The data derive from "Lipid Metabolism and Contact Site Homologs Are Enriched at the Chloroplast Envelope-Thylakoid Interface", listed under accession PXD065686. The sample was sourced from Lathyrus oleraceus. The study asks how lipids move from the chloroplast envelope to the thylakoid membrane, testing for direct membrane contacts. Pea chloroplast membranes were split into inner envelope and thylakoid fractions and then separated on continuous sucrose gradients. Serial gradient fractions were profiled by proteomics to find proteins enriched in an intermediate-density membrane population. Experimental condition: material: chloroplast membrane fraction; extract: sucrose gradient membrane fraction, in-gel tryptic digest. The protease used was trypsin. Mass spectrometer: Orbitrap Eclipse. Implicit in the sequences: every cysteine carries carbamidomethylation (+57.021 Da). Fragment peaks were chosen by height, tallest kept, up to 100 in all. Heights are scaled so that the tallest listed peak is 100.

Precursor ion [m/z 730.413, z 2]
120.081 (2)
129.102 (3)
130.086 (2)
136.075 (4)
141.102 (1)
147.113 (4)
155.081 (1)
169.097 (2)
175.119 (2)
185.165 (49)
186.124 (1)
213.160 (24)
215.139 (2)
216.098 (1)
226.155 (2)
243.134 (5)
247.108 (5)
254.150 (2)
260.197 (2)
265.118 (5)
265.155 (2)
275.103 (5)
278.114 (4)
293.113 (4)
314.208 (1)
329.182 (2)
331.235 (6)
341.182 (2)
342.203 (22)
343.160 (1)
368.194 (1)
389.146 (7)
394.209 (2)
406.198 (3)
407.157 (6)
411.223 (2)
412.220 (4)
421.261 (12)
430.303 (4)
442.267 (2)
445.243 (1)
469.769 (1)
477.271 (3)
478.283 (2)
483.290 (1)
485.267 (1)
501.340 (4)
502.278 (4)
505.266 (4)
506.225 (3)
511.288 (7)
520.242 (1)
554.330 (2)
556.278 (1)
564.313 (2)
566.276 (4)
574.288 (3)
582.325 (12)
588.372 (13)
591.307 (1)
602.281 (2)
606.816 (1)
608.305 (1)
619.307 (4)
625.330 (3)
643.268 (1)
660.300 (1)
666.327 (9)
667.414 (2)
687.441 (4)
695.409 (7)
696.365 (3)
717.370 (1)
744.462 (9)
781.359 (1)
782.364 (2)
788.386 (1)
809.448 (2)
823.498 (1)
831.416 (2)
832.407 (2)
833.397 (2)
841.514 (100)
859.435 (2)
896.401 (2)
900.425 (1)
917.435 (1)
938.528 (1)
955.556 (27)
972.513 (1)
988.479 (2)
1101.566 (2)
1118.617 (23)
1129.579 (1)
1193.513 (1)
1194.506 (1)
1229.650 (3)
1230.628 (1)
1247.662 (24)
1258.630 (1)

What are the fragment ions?
y1-H2O 129.102, y1-NH3 130.086, Y immonium 136.075, y1 147.113, int PG 155.081, a2 185.165, b2 213.160, int IE-CO 215.139, int IE 243.134, int PGV 254.150, y2 260.197, int EY-CO 265.118, int EY-H2O 275.103, int YN 278.114, int EY 293.113, a3 314.208, int SAVA 329.182, y3 331.235, int PGVS 341.182, b3 342.203, int NPGV 368.194, int EYN-H2O 389.146, int IEY 406.198, int EYN 407.157, int PGVSA 412.220, y9^2 421.261, y4 430.303, y10-NH3^2 469.769, a4 477.271, y10^2 478.283, y5 501.340, b4 505.266, int PGVSAV 511.288, int IEYN 520.242, y6 588.372, b5-NH3 602.281, b5 619.307, y7 687.441, y8 744.462, y9-H2O 823.498, y9 841.514, y10-NH3 938.528, y10 955.556, y11 1118.617, b11 1129.579, y12-H2O 1229.650, y12-NH3 1230.628, y12 1247.662

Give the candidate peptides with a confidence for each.
VIEYNPGVSAVAIK
Posterior probability: 0.99